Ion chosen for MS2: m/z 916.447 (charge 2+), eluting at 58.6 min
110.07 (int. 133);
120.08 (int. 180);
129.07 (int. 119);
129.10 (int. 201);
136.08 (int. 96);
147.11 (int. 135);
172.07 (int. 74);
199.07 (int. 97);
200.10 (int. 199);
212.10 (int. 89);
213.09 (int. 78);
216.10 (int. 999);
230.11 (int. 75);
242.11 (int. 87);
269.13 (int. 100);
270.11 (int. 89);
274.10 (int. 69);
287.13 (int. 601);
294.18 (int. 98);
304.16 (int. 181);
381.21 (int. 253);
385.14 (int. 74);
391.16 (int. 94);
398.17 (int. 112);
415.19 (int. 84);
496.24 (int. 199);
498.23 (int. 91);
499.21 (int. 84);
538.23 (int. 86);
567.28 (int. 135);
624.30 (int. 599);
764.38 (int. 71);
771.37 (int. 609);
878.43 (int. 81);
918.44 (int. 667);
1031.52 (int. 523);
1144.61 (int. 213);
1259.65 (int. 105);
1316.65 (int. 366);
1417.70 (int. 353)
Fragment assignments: 147.11 is y1, 294.18 is y2, 381.21 is y3, 496.24 is y4, 567.28 is y5, 624.30 is y6, 771.37 is y7, 918.44 is y8, 1031.52 is y9, 1144.61 is y10, 1316.65 is y12, 1417.70 is y13, 216.10 is b2, 287.13 is b3, 415.19 is b4, 129.10 is y1-H2O, 764.38 is y14-H2O 2+, 199.07 is b2-NH3, 269.13 is b3-H2O, 270.11 is b3-NH3, 398.17 is b4-NH3, 498.23 is b5-H2O, 499.21 is b5-NH3, 129.07 is int. GA, 200.10 is int. AQ, 212.10 is int. QT-H2O, 230.11 is int. QT, 274.10 is int. TGD, 391.16 is int. FGAD, 120.08 is immonium F
Potential peptides:
1. TNAQTGDILFFGADSFK | almost certain, 99%
Modifications: none
Formula: C83H122N20O27
Share of listed intensity explained: 88%
Bond coverage: 14 of 16
Stretches of unproven order: T1-N2, G6-D7

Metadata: Cleavage enzyme: trypsin. Acquisition: HCD on Q Exactive.